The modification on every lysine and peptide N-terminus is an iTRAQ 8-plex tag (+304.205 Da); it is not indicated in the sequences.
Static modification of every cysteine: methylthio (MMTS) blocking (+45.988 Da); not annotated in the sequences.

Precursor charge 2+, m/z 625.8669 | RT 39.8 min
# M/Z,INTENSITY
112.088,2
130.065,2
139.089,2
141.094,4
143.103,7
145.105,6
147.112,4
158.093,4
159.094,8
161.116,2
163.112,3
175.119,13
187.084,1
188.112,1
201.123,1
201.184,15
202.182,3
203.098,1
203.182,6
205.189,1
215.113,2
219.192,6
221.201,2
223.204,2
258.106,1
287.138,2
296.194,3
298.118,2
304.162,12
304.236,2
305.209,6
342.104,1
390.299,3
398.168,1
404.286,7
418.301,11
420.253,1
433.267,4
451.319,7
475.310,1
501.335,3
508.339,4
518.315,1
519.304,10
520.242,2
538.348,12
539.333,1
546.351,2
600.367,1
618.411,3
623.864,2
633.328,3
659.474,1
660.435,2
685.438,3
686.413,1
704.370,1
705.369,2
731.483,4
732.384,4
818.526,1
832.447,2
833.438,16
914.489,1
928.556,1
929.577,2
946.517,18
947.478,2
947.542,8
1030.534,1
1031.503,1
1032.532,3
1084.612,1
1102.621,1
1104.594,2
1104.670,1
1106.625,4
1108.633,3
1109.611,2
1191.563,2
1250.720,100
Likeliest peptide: LTVLSEER
Certainty: 0.99
Molecular formula: C47[13C]7H95N14[15N]O18
Error: +0.6 ppm
Share of listed intensity explained: 46%
Bond coverage: 7 of 7
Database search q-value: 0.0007
Order not fixed by the main ion series: none
Fragment matches: 112.088 (immonium R-NH3), 158.093 (y1-NH3), 175.119 (y1), 287.138 (y2-NH3), 304.162 (y2), 390.299 (a1), 418.301 (b1), 501.335 (b2-H2O), 520.242 (y4), 618.411 (b3), 633.328 (y5), 731.483 (b4), 732.384 (y6), 818.526 (b5), 833.438 (y7), 929.577 (b6-H2O), 1250.720 (precursor)

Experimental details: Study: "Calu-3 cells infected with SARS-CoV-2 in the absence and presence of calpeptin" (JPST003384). The biological source of the sample is Homo sapiens. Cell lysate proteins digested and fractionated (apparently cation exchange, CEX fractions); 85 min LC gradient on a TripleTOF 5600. Recorded for this sample: strain: Calu-3; material: cells. enzyme=trypsin. Spectrometer: TripleTOF 5600.